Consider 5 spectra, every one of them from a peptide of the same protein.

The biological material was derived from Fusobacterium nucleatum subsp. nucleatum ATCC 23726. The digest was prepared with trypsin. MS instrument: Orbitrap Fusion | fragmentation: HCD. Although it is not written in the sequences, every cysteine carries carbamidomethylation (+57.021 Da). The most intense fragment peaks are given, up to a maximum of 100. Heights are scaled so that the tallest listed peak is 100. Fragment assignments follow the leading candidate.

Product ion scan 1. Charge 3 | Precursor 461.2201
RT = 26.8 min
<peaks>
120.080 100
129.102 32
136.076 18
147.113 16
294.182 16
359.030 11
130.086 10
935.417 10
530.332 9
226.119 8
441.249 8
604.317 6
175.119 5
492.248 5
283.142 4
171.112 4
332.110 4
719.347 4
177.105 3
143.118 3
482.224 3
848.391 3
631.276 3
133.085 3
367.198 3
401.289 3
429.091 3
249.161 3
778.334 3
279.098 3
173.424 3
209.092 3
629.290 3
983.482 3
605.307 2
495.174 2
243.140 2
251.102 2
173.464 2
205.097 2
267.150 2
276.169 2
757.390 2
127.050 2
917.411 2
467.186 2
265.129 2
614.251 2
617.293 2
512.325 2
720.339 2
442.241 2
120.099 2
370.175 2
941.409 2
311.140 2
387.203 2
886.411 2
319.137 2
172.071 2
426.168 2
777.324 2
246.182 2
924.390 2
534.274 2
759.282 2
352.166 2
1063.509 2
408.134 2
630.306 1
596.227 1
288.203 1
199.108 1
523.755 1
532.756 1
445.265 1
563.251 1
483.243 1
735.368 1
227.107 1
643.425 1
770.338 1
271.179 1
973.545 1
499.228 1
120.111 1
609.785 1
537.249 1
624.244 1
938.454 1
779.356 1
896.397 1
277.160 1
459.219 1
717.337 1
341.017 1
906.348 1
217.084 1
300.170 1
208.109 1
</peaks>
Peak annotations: 147.11 is y1; 294.18 is y2; 441.25 is y3; 604.32 is y4; 719.35 is y5; 848.39 is y6; 935.42 is y7; 1063.51 is y8; 205.10 is b2; 319.14 is b3; 534.27 is b5; 778.33 is b7; 941.41 is b8; 129.10 is y1-H2O; 130.09 is y1-NH3; 276.17 is y2-H2O; 277.16 is y2-NH3; 917.41 is y7-H2O; 523.76 is y8-NH3^2+; 924.39 is b8-NH3; 177.11 is a2; 172.07 is int GN; 217.08 is int SE; 251.10 is int DY-CO; 279.10 is int DY; 300.17 is int GNK; 311.14 is int YF; 332.11 is int SED; 387.20 is int GNKS; 426.17 is int DYF; 459.22 is int NKSE; 495.17 is int SEDY; 120.08 is imm(F); 136.08 is imm(Y)
Potential peptides:
1. FGNKSEDYFFK (very strong, 99%)

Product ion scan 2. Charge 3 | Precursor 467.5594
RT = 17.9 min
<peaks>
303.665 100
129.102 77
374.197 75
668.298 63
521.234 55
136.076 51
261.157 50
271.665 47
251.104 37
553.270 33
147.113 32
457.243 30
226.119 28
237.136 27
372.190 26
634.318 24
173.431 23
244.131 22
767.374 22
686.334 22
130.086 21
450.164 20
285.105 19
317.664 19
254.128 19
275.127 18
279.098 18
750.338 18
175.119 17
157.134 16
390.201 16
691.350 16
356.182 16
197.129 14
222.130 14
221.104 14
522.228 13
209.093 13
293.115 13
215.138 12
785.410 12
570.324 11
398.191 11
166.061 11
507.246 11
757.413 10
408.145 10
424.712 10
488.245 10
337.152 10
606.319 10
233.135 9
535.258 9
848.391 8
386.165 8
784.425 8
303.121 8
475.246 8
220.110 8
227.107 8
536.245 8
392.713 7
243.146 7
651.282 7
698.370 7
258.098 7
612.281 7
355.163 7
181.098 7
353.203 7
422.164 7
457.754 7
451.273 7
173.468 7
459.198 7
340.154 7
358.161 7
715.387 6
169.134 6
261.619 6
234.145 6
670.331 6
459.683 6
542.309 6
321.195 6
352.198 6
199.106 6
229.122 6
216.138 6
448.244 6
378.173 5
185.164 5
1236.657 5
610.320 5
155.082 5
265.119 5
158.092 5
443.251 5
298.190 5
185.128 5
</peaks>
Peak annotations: 147.11 is y1; 261.16 is y2; 390.20 is y3; 553.27 is y4; 668.30 is y5; 767.37 is y6; 237.14 is b2; 374.20 is b3; 521.23 is b4; 634.32 is b5; 317.66 is b5^2+; 424.71 is b7^2+; 129.10 is y1-H2O; 130.09 is y1-NH3; 243.15 is y2-H2O; 244.13 is y2-NH3; 372.19 is y3-H2O; 535.26 is y4-H2O; 536.25 is y4-NH3; 750.34 is y6-NH3; 356.18 is b3-H2O; 570.32 is b5-CH4SO; 715.39 is b6-H2O; 378.17 is int VDY; 398.19 is int HM(+15.99)I; 408.15 is int DYE; 422.16 is int HHM(+15.99); 136.08 is imm(Y)
Potential peptides:
1. VHHM(+15.99)IVDYENK (very strong, 99%)

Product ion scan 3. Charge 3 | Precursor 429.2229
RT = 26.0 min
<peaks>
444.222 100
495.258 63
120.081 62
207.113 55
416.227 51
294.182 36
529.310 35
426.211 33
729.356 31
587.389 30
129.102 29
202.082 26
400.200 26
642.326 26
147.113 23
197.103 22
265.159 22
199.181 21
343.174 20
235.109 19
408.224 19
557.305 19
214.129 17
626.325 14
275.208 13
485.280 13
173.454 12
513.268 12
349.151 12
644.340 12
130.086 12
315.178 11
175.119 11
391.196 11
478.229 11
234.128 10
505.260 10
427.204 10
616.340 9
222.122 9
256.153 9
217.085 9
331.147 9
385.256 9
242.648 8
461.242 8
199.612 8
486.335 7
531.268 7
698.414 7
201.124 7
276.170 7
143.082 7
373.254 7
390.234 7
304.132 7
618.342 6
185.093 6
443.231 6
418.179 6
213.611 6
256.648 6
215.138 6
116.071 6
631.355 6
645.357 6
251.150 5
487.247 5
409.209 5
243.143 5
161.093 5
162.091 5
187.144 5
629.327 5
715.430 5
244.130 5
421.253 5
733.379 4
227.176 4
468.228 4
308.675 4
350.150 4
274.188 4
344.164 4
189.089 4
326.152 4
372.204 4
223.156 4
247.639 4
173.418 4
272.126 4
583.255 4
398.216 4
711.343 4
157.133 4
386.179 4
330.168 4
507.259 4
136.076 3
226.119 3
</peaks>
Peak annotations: 147.11 is y1; 294.18 is y2; 408.22 is y3; 495.26 is y4; 642.33 is y5; 729.36 is y6; 214.13 is b2; 343.17 is b3; 444.22 is b4; 557.31 is b5; 644.34 is b6; 129.10 is y1-H2O; 130.09 is y1-NH3; 276.17 is y2-H2O; 391.20 is y3-NH3; 478.23 is y4-NH3; 711.34 is y6-H2O; 197.10 is b2-NH3; 426.21 is b4-H2O; 213.61 is b4-H2O^2+; 626.33 is b6-H2O; 315.18 is a3; 416.23 is a4; 529.31 is a5; 616.34 is a6; 187.14 is int TI-CO; 201.12 is int IS; 202.08 is int SN; 207.11 is int SF-CO; 215.14 is int TI; 235.11 is int SF; 349.15 is int FSN; 120.08 is imm(F)
Potential peptides:
1. GRETISFSNFK (very strong, 99%)

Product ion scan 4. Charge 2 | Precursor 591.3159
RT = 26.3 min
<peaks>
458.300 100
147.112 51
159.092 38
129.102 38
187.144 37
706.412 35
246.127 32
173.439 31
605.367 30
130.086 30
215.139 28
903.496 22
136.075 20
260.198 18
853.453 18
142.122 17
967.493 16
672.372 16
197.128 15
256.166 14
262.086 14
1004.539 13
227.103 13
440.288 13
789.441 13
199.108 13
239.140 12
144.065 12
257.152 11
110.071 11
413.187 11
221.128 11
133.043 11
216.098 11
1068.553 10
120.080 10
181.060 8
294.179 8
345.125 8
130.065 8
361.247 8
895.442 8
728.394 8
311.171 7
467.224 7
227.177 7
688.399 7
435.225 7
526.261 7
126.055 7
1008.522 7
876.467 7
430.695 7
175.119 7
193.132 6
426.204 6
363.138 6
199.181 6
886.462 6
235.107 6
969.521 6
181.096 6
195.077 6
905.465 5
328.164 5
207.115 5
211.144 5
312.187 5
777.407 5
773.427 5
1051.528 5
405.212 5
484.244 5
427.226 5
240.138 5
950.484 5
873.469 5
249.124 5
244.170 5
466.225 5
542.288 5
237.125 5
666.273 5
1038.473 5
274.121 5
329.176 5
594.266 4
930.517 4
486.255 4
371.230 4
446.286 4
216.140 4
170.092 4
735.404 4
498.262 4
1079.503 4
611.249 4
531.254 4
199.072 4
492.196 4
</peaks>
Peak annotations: 147.11 is y1; 260.20 is y2; 361.25 is y3; 458.30 is y4; 605.37 is y5; 706.41 is y6; 853.45 is y7; 427.23 is y7^2+; 967.49 is y8; 484.24 is y8^2+; 1068.55 is y9; 215.14 is b2; 329.18 is b3; 129.10 is y1-H2O; 130.09 is y1-NH3; 440.29 is y4-H2O; 294.18 is y5-H2O^2+; 688.40 is y6-H2O; 903.50 is y8-CH4SO; 950.48 is y8-NH3; 1004.54 is y9-CH4SO; 1051.53 is y9-NH3; 526.26 is y9-NH3^2+; 197.13 is b2-H2O; 311.17 is b3-H2O; 187.14 is a2; 181.10 is int PT-H2O; 199.11 is int PT; 216.10 is int TN; 221.13 is int TF-CO; 249.12 is int TF; 262.09 is int NM(+15.99); 120.08 is imm(F)
Potential peptides:
1. ITNM(+15.99)TFPTIK (very strong, 99%)

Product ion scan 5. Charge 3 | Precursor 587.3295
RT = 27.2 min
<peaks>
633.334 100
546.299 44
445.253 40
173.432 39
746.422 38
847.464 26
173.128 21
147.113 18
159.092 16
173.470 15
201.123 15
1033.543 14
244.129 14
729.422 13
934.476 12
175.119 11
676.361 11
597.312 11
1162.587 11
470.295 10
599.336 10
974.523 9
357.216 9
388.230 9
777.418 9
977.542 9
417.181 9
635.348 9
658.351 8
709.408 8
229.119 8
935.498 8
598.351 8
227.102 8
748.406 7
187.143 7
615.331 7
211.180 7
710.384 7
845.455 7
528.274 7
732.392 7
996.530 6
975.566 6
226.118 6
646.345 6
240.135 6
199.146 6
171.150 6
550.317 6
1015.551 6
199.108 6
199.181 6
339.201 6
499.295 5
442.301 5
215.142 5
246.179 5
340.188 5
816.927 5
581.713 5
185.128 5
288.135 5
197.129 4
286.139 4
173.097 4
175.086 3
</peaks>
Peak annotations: 175.12 is y1; 388.23 is y4; 445.25 is y5; 546.30 is y6; 633.33 is y7; 746.42 is y8; 847.46 is y9; 1033.54 is y10; 1162.59 is y11; 244.13 is b2; 357.22 is b3; 470.30 is b4; 226.12 is b2-H2O; 227.10 is b2-NH3; 339.20 is b3-H2O; 340.19 is b3-NH3; 599.34 is b10-NH3^2+; 442.30 is a4; 173.13 is int LS-CO; 201.12 is int LS; 229.12 is int DI; 288.14 is int WT; 159.09 is imm(W)
Potential peptides:
1. KDIIKEWTLSTGGVGR (very strong, 99%)

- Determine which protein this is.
  ROK family protein (xylR, D5RDU4).

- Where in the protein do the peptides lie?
  ITNMTFPTIK (77-86), KDIIKEWTLSTGGVGR (95-110), FGNKSEDYFFK (265-275), VHHMIVDYENK (279-289), GRETISFSNFK (388-398).

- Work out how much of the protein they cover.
  59 of 416 residues (14%).